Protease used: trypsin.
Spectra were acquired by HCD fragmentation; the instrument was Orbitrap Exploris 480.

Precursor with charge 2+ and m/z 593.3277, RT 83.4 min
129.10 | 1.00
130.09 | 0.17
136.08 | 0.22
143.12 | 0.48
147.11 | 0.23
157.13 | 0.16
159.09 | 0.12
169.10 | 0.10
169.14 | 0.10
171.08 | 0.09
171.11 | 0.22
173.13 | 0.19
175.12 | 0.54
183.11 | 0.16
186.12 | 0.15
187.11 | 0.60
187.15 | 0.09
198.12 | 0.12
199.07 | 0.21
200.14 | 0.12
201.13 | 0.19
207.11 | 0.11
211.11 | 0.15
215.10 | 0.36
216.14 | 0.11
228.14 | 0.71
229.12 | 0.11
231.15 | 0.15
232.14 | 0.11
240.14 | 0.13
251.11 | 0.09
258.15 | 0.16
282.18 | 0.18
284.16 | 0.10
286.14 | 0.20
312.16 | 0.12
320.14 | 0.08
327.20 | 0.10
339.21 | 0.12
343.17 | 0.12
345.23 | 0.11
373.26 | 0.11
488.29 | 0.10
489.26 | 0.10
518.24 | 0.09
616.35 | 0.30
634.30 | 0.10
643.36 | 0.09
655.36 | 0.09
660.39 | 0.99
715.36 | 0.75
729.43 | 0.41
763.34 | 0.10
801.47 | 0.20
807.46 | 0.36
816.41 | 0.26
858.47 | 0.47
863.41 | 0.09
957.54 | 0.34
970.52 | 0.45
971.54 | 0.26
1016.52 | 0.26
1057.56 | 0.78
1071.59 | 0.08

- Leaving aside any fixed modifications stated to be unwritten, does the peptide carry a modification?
  Negative.

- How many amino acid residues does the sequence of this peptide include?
  Its length is 9 residues.

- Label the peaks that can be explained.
  175.12 is y1 +R, 660.39 is y5, 807.46 is y6 +F, 970.52 is y7 +Y, 1057.56 is y8 +S, 216.14 is b2 +KS, 643.36 is y5-NH3, 198.12 is b2-H2O, 339.21 is int PIQ, 136.08 is Imm-Y

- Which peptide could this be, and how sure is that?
  KSYFPIQFR
Certainty: near certain, 99%